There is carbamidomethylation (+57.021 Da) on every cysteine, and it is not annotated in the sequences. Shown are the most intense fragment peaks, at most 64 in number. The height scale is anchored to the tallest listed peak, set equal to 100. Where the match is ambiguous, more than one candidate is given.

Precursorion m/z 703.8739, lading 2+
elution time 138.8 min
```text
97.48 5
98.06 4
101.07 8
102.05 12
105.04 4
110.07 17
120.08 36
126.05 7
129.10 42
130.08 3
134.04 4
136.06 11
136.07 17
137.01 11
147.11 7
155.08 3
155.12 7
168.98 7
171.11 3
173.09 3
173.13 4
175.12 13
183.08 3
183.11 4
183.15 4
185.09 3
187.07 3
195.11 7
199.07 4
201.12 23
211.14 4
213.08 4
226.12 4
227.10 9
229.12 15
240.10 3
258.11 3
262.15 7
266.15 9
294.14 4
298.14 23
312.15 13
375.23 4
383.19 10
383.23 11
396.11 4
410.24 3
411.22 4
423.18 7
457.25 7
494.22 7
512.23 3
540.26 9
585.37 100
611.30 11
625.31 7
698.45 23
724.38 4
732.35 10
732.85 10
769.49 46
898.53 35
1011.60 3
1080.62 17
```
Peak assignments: 175.12 = y1 +R | 262.15 = y2 +S | 375.23 = y3 +L | 585.37 = y5 +PI | 698.45 = y6 +L | 769.49 = y7 +A | 898.53 = y8 +E | 229.12 = b2 +VE | 396.11 = b3 +S[+79.9663] | 1080.62 = y10-H3PO4 | 298.14 = b3-H3PO4 | 411.22 = b4-H3PO4 | 540.26 = b5-H3PO4 | 611.30 = b6-H3PO4 | 724.38 = b7-H3PO4 | 201.12 = a2 | 183.15 = int(LP-CO) | 211.14 = int(LP) | 102.05 = E immonium
Peptide candidates:
- VES[+79.9663]LEALPILSR (90%)
PTMs: phosphorylation on S3
Calculated mass: 1405.7218 Da
Precursor mass error: +8.1 ppm
Share of listed intensity explained: 50%
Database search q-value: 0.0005
Precursor neutral mass: 1405.733 Da
Residues the ladder does not order: V1-E2, P8-I9

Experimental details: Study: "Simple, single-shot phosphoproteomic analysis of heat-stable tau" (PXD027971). The study covers Macaca mulatta and Rattus norvegicus. Proteolysis was carried out with trypsin. Instrument used: Q Exactive.